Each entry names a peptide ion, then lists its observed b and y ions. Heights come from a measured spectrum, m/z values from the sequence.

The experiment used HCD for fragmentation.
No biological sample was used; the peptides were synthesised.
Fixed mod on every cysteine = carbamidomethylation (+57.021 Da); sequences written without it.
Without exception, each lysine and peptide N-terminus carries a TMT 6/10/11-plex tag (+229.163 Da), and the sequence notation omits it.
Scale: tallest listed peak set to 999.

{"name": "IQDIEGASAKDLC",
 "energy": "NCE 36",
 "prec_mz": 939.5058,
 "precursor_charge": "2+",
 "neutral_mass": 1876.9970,
 "peak_list": {"343.254": [584, "b1"], "471.313": [221, "b2"], "586.340": [999, "b3"], "699.424": [182, "b4"], "736.430": [169, "b10²⁺"], "764.417": [143, "y4"], "793.943": [636, "b11²⁺"], "828.466": [260, "b5"], "835.455": [130, "y5"], "850.485": [156, "b12²⁺"], "885.488": [130, "b6"], "922.487": [169, "y6"], "956.525": [104, "b7"], "1043.557": [104, "b8"], "1050.545": [221, "y8"], "1179.588": [117, "y9"], "1292.672": [130, "y10"]}}

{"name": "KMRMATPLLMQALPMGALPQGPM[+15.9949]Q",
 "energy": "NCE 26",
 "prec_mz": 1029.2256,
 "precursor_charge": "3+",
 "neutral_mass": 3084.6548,
 "peak_list": {"147.076": [30, "y1"], "294.112": [20, "y2"], "391.165": [200, "y3"], "448.186": [240, "y4"], "576.245": [20, "y5"], "589.351": [30, "b6²⁺"], "673.297": [839, "y6"], "694.420": [20, "b8²⁺"], "750.962": [40, "b9²⁺"], "786.381": [70, "y7"], "816.482": [50, "b10²⁺"], "880.511": [90, "b11²⁺"], "914.440": [10, "y9"], "916.030": [250, "b12²⁺"], "972.572": [729, "b13²⁺"], "1086.618": [60, "b15²⁺"], "1115.129": [50, "b16²⁺"], "1142.533": [160, "y11"], "1150.648": [340, "b17²⁺"], "1177.695": [10, "b6"], "1207.190": [999, "b18²⁺"], "1319.745": [180, "b20²⁺"], "1348.256": [100, "b21²⁺"]}}

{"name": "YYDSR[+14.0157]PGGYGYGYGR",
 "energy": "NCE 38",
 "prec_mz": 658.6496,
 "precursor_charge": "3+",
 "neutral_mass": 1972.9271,
 "peak_list": {"175.119": [140, "y1"], "232.140": [20, "y2"], "393.234": [90, "b1"], "395.204": [10, "y3"], "452.225": [70, "y4"], "464.740": [90, "b5²⁺"], "523.738": [80, "y10²⁺"], "556.297": [70, "b2"], "608.797": [10, "y11²⁺"], "615.289": [40, "y5"], "652.313": [999, "y12²⁺"], "671.324": [569, "b3"], "672.310": [100, "y6"], "680.330": [60, "b10²⁺"], "709.826": [20, "y13²⁺"], "758.356": [40, "b4"], "761.862": [20, "b11²⁺"], "790.373": [70, "b12²⁺"], "791.358": [40, "y14²⁺"], "835.373": [20, "y7"], "871.904": [20, "b13²⁺"], "892.395": [30, "y8"], "900.415": [40, "b14²⁺"], "949.416": [60, "y9"], "1046.469": [180, "y10"]}}

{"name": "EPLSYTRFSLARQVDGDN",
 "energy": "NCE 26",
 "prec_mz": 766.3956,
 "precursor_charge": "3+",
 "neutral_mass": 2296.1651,
 "peak_list": {"133.061": [100, "y1"], "359.213": [999, "b1"], "420.136": [100, "y4"], "538.801": [500, "b7²⁺"], "655.851": [100, "b9²⁺"], "656.382": [100, "b4"], "712.393": [200, "b10²⁺"], "747.911": [200, "b11²⁺"], "825.962": [100, "b12²⁺"], "969.987": [700, "y17²⁺"]}}

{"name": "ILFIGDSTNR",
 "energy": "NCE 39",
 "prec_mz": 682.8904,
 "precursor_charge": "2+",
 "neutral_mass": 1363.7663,
 "peak_list": {"175.119": [320, "y1"], "289.162": [40, "y2"], "343.254": [659, "b1"], "390.210": [40, "y3"], "456.338": [440, "b2"], "477.242": [999, "y4"], "592.269": [30, "y5"], "603.407": [440, "b3"], "649.290": [130, "y6"], "716.491": [140, "b4"], "762.374": [110, "y7"], "773.512": [70, "b5"], "888.539": [230, "b6"], "909.442": [160, "y8"], "975.571": [40, "b7"], "1022.527": [240, "y9"], "1076.619": [10, "b8"], "1190.662": [40, "b9"]}}

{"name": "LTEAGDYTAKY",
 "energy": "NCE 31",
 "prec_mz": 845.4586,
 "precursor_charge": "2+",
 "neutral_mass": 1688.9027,
 "peak_list": {"343.254": [509, "b1"], "444.302": [220, "b2"], "539.339": [300, "y2"], "573.345": [500, "b3"], "610.376": [280, "y3"], "644.382": [280, "b4"], "701.403": [110, "b5"], "711.424": [290, "y4"], "754.922": [689, "b10²⁺"], "816.430": [999, "b6"], "874.487": [769, "y5"], "979.493": [230, "b7"], "989.514": [100, "y6"], "1046.536": [340, "y7"], "1080.541": [230, "b8"], "1117.573": [360, "y8"], "1151.578": [200, "b9"], "1246.615": [220, "y9"], "1347.663": [559, "y10"]}}

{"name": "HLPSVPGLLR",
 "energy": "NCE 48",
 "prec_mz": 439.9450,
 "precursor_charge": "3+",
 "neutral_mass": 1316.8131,
 "peak_list": {"175.119": [260, "y1"], "184.118": [40, "b1²⁺"], "240.660": [20, "b2²⁺"], "278.184": [20, "y5²⁺"], "288.203": [40, "y2"], "367.229": [999, "b1"], "401.287": [30, "y3"], "458.309": [210, "y4"], "480.313": [390, "b2"], "555.361": [210, "y5"], "664.398": [20, "b4"], "741.462": [10, "y7"]}}

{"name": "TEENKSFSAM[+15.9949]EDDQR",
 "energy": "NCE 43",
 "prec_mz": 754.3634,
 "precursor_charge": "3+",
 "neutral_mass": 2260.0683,
 "peak_list": {"175.119": [170, "y1"], "303.178": [999, "y2"], "331.218": [60, "b1"], "418.204": [90, "y3"], "460.260": [50, "b2"], "530.806": [40, "b5²⁺"], "533.231": [20, "y4"], "574.322": [40, "b6²⁺"], "589.303": [40, "b3"], "647.856": [30, "b7²⁺"], "662.274": [20, "y5"], "691.372": [50, "b8²⁺"], "703.346": [20, "b4"], "726.890": [30, "b9²⁺"]}}

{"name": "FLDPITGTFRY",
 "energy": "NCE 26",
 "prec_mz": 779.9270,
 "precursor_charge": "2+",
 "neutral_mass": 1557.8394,
 "peak_list": {"377.239": [70, "b1"], "490.323": [60, "b2"], "605.350": [999, "b3"], "643.320": [20, "y5"], "689.390": [80, "b10²⁺"], "744.367": [20, "y6"], "815.486": [50, "b5"], "916.534": [30, "b6"], "954.504": [939, "y8"], "1069.531": [50, "y9"], "1074.603": [20, "b8"], "1182.615": [50, "y10"], "1221.672": [10, "b9"]}}

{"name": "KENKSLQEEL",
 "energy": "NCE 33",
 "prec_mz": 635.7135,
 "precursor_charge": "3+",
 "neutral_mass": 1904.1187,
 "peak_list": {"132.102": [272, "y1"], "261.145": [91, "y2"], "294.218": [272, "b1²⁺"], "358.739": [454, "b2²⁺"], "415.760": [272, "b3²⁺"], "518.246": [91, "y4"], "594.389": [454, "b4²⁺"], "637.905": [545, "b5²⁺"], "694.447": [999, "b6²⁺"], "758.477": [999, "b7²⁺"], "822.998": [818, "b8²⁺"], "887.519": [545, "b9²⁺"], "1189.663": [91, "y8"]}}

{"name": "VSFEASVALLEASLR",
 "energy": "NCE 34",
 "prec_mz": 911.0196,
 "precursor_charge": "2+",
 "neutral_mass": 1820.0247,
 "peak_list": {"175.119": [500, "y1"], "329.239": [749, "b1"], "416.271": [500, "b2"], "446.272": [749, "y4"], "563.339": [250, "b3"], "692.382": [749, "b4"], "763.419": [500, "b5"], "850.451": [250, "b6"], "872.520": [250, "y8"], "949.519": [500, "b7"], "971.588": [250, "y9"], "1020.556": [500, "b8"], "1058.620": [250, "y10"], "1129.658": [500, "y11"], "1133.640": [250, "b9"], "1258.700": [250, "y12"], "1405.769": [250, "y13"], "1492.801": [999, "y14"]}}

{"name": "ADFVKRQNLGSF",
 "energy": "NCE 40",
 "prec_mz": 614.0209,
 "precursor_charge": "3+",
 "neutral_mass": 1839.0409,
 "peak_list": {"166.086": [511, "y1"], "253.118": [209, "y2"], "301.207": [186, "b1"], "310.140": [46, "y3"], "416.234": [999, "b2"], "510.318": [511, "b5²⁺"], "563.303": [511, "b3"], "588.369": [186, "b6²⁺"], "589.846": [70, "y8²⁺"], "639.380": [232, "y9²⁺"], "662.371": [186, "b4"], "712.914": [465, "y10²⁺"], "770.428": [209, "y11²⁺"], "821.426": [116, "y7"]}}

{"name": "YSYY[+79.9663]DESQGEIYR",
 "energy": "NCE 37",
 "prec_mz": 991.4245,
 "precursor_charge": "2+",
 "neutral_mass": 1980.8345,
 "peak_list": {"175.119": [929, "y1"], "338.182": [320, "y2"], "393.234": [999, "b1"], "451.266": [559, "y3"], "480.266": [609, "b2"], "580.309": [120, "y4"], "637.330": [300, "y5"], "643.329": [330, "b3"], "765.389": [150, "y6"], "852.421": [490, "y7"], "886.359": [200, "b4"], "981.464": [869, "y8"], "1001.385": [539, "b5"], "1096.491": [150, "y9"], "1130.428": [260, "b6"], "1217.460": [90, "b7"], "1339.520": [80, "y10"], "1345.519": [40, "b8"], "1402.540": [50, "b9"], "1502.583": [90, "y11"], "1531.583": [110, "b10"], "1589.616": [210, "y12"], "1807.730": [90, "b12"]}}

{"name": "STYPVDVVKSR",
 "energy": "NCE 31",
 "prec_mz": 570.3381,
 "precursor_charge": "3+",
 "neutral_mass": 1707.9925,
 "peak_list": {"175.119": [110, "y1"], "262.151": [10, "y2"], "317.202": [30, "b1"], "359.742": [20, "y4²⁺"], "409.276": [799, "y5²⁺"], "418.250": [50, "b2"], "466.790": [20, "y6²⁺"], "564.851": [160, "y8²⁺"], "581.313": [320, "b3"], "619.409": [30, "y3"], "646.382": [40, "y9²⁺"], "696.906": [110, "y10²⁺"], "718.477": [20, "y4"], "724.432": [90, "b9²⁺"], "767.948": [130, "b10²⁺"], "777.434": [999, "b5"], "817.546": [30, "y5"], "892.461": [539, "b6"], "932.573": [40, "y6"], "991.530": [30, "b7"], "1128.694": [80, "y8"]}}